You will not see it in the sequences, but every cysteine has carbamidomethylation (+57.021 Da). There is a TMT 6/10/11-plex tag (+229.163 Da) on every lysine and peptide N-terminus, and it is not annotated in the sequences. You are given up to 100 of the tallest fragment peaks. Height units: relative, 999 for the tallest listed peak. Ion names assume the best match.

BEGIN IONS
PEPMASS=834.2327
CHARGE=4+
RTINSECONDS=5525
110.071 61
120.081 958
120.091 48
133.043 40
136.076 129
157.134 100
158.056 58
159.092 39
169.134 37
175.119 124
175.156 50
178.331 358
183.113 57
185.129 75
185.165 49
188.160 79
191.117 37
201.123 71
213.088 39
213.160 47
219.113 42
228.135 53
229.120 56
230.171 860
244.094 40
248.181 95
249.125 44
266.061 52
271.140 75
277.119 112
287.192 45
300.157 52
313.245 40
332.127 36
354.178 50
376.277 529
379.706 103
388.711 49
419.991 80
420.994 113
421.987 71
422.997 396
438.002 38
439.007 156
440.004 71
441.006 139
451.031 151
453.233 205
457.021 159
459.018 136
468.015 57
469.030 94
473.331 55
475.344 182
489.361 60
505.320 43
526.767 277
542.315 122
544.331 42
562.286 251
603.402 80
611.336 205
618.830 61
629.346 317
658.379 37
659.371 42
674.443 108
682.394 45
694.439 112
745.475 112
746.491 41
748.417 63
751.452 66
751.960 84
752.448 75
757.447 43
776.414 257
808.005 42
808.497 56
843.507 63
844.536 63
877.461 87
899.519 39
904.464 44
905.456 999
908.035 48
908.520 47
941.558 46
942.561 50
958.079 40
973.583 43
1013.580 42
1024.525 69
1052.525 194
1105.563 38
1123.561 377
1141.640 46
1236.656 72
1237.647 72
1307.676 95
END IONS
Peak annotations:
y1	376.277
y2	475.344
y3	603.402
y4	674.443
y5	745.475
y6	844.536
y7	973.583
y9++	694.439
y10++	751.452
y11++	808.005
y12++	843.507
y13++	908.035
b1	287.192
b4	542.315
b5	629.346
b6	776.414
b7	905.456
b8	1052.525
b9	1123.561
b10	1236.656
b11	1307.676
y13-NH3++	899.519
b5-H2O	611.336
b9-H2O	1105.563
a6	748.417
a7	877.461
a8	1024.525
internal AL-CO	157.134
internal AL	185.129
internal IV-CO	185.165
internal FA-CO	191.117
internal VE-CO	201.123
internal IV	213.160
internal FA	219.113
internal LN	228.135
internal VE	229.120
internal FE-CO	249.125
internal AAQ	271.140
internal FE	277.119
internal VEA	300.157
internal GKE	544.331
immonium F	120.081
cleaved tag	230.171
y10++ isotope	751.960
Best candidate: GPGTSFEFALAIVEALNGKEVAAQVK, probability 99%
Molecular formula: C144[13C]12H252N33[15N]3O43
Theoretical neutral mass: 3332.8953 Da
Bonds covered: 21 of 25
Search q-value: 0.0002
Protein: Parkinson disease protein 7 (PARK7, Q99497)
Protein positions: 157-182
Stretches of unproven order: P2-T4, I12-V13, G18-K19

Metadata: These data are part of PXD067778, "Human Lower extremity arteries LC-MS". Organism of origin: Homo sapiens. Conditions of this sample: material: lower extremity artery. Enzymatic digestion was performed using trypsin. Recorded with HCD fragmentation (instrument: TripleTOF 5600).